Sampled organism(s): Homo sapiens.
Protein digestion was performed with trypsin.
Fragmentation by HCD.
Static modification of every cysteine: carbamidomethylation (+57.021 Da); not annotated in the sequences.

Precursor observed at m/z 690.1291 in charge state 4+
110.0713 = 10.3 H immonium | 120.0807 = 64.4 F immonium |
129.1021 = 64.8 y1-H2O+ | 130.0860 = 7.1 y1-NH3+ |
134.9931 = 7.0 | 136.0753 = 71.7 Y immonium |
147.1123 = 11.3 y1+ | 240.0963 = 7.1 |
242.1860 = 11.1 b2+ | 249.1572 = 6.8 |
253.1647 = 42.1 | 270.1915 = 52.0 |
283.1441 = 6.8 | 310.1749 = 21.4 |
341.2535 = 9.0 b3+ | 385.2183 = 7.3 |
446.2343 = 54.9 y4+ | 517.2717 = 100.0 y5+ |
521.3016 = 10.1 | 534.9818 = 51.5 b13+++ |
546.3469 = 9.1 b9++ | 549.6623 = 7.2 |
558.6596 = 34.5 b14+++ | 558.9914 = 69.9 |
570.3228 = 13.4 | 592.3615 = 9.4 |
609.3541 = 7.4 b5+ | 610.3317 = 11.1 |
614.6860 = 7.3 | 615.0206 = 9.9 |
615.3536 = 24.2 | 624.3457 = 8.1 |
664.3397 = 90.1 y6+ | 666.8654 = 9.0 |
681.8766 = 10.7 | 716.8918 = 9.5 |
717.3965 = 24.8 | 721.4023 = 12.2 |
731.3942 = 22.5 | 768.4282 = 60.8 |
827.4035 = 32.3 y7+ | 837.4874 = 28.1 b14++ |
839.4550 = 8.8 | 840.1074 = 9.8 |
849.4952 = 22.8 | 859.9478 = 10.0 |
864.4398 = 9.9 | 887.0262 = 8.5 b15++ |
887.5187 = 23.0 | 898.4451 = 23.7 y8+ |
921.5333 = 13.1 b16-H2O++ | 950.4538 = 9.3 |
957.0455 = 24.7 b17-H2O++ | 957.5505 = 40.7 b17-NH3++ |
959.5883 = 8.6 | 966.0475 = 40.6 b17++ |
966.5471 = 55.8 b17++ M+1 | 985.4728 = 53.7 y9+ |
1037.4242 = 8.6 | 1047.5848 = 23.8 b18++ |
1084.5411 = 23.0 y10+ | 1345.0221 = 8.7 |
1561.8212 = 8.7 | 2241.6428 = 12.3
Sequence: IKVMHKQLLLFHNAVSAYFAGNQK
Confidence: 99%
Formula: C128H201N35O31S; Theoretical neutral mass: 2756.4948 Da; Matched intensity: 61%; Protein match: Arfaptin-2 (ARFIP2, P53365); Observed mass: 2756.487 Da; Order not fixed by the main ion series: I1-K2, M4-H5, K6-L9, L10-N13, G21-Q23